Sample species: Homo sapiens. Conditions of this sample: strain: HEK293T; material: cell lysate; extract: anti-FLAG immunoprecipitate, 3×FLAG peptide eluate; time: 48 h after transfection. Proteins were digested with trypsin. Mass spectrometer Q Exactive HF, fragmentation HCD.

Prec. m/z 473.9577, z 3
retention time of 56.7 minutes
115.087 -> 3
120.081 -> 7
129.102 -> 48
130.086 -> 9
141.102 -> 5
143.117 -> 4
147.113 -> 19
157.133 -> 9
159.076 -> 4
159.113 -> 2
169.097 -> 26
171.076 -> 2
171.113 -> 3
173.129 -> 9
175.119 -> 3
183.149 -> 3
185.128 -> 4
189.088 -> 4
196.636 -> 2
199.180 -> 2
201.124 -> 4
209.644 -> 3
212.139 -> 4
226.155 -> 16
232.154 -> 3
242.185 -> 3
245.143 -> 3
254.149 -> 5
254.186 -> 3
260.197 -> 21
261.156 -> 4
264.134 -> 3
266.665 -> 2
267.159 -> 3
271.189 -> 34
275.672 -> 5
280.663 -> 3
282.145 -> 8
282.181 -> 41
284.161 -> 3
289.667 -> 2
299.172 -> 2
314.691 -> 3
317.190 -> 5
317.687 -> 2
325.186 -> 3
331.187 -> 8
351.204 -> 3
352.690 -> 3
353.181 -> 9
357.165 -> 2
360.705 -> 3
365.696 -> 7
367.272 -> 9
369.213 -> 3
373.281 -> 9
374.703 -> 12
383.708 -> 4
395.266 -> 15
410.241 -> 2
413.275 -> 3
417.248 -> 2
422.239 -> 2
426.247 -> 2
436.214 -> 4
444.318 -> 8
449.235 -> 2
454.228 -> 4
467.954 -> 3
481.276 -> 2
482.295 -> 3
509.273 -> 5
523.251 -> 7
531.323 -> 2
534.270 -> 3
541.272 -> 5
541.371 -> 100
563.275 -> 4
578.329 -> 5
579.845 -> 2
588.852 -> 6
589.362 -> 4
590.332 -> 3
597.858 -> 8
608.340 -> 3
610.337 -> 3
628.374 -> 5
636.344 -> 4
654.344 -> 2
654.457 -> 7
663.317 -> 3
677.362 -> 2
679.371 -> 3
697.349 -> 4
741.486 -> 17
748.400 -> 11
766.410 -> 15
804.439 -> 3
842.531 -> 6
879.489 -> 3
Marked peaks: 147.113 y1, 260.197 y2, 373.281 y3, 444.318 y4, 541.371 y5, 271.189 y5^2+, 654.457 y6, 741.486 y7, 842.531 y8, 597.858 y12^2+, 226.155 b2, 254.149 b5^2+, 578.329 b6, 289.667 b6^2+, 679.371 b7, 766.410 b8, 383.708 b8^2+, 879.489 b9, 129.102 y1-H2O, 130.086 y1-NH3, 242.185 y2-H2O, 588.852 y12-H2O^2+, 245.143 b5-H2O^2+, 280.663 b6-H2O^2+, 331.187 b7-H2O^2+, 748.400 b8-H2O, 374.703 b8-H2O^2+, 628.374 b13-H2O^2+, 467.954 parent-H2O^3+, 141.102 int PA-CO, 157.133 int AI-CO, 159.076 int SA, 169.097 int PA, 171.076 int TS-H2O, 173.129 int SI-CO, 185.128 int AI, 189.088 int TS, 201.124 int SI, 264.134 int PPS-H2O, 282.145 int PPS, 282.181 int IPA, 353.181 int PPSA, 369.213 int SIPA, 395.266 int IPAI, 410.241 int KPPS, 454.228 int PPSAT
Sequence: PKPPSATSIPAILK
Match confidence: 99%
PTMs: none
Precursor error: +1.1 ppm
Matched intensity: 75%
Cleavages seen: 10 of 13
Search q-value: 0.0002
Precursor neutral mass: 1418.851 Da
Order taken from the database: P1-K2, P3-S5